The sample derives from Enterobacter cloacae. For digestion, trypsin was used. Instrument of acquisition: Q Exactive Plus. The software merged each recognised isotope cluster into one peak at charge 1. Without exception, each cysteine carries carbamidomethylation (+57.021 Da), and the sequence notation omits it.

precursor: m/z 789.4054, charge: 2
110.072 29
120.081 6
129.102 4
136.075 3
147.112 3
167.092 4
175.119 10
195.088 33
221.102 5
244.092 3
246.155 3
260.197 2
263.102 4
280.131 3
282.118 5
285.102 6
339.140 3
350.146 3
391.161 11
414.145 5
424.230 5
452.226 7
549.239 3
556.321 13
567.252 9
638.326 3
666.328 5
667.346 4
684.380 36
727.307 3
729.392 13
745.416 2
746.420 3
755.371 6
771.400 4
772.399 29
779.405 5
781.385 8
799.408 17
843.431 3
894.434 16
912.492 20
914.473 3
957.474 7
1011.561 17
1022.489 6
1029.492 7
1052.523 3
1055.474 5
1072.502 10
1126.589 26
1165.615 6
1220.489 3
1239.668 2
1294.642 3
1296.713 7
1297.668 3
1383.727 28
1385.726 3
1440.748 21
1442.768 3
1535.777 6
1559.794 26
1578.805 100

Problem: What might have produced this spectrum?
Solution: HGSGIDVIDQPAAAAR (prob. 99%)

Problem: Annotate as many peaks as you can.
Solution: 110.072: H immonium, 167.092: a2, 175.119: y1, 195.088: b2, 244.092: int DQ, 246.155: y2, 282.118: b3, 339.140: b4, 424.230: a5, 452.226: b5, 549.239: b6-H2O, 556.321: y6, 567.252: b6, 638.326: a7, 666.328: b7, 684.380: y7, 779.405: b8, 799.408: y8, 894.434: b9, 912.492: y9, 1011.561: y10, 1022.489: b10, 1126.589: y11, 1239.668: y12, 1383.727: y14, 1440.748: y15